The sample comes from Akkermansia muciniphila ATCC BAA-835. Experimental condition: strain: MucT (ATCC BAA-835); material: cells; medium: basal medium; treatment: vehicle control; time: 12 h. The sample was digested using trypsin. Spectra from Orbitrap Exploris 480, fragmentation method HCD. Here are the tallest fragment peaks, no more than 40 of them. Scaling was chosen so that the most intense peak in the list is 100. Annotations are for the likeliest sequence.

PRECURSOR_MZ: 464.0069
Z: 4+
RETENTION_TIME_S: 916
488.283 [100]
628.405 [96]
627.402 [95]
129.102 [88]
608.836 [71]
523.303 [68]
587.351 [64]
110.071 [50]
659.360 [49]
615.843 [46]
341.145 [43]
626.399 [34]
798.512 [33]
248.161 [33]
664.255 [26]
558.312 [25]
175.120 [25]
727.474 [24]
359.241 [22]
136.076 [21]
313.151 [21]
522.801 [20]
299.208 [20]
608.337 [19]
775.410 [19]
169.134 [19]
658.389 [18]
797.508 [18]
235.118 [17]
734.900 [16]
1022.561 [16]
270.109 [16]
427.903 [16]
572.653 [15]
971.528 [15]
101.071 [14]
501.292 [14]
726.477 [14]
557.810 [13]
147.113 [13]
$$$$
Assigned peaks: 147.113 (y1), 248.161 (y2), 1022.561 (y9), 572.653 (y16³⁺), 235.118 (b2), 129.102 (y1-H2O), 101.071 (Imm-Q), 110.071 (Imm-H)
Rank 1: HPGSQKPVSGVIRFDTK [90%]
Cleavages seen: 5 of 16
Protein match: Glycoside hydrolase family 2 sugar binding (Amuc_0539, B2UP07)
Position in protein: 833-849
Taxon: Akkermansia muciniphila
Observed mass: 1851.998 Da